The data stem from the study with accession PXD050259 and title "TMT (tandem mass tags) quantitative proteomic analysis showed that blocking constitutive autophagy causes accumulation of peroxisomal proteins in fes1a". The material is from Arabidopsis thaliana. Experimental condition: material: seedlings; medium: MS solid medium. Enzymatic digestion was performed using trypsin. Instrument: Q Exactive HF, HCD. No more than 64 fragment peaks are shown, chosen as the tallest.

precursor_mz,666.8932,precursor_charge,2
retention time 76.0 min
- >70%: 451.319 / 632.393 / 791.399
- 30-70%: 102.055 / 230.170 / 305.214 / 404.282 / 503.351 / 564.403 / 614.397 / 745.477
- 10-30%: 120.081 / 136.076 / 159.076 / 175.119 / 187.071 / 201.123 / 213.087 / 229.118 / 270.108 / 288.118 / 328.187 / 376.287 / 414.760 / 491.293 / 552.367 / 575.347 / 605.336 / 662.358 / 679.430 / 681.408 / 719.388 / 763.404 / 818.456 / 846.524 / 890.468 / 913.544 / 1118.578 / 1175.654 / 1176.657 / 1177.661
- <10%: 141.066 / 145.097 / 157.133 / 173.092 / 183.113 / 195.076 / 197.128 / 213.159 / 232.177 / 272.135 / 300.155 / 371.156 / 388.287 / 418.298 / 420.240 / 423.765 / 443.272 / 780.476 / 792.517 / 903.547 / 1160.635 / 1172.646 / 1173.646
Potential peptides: {"[TMTpro]-DLADVLLNR": 0.90}
PTMs: a TMTpro tag on the N-terminus
Precursor mass error: -1.1 ppm
Intensity explained: 14%
Cleavages seen: 4 of 8
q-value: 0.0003
Measured neutral mass: 1331.772 Da
Residues the ladder does not order: L2-D4, L6-N8
Fragment matches: 175.119 = y1, 272.135 = y2-NH3, 305.214 = tag ion, 420.240 = b1, 614.397 = y5, 719.388 = b4, 818.456 = b5, 913.544 = y8
Probably co-isolated: [TMTpro]-WNGEVLDVVETK[TMTpro], 3+, precursor 666.38. Ions: 451.319 = y1, 552.367 = y2, 605.336 = b2, 662.358 = b3, 681.408 = y3, 780.476 = y4, 791.399 = b4, 890.468 = b5, 1118.578 = b7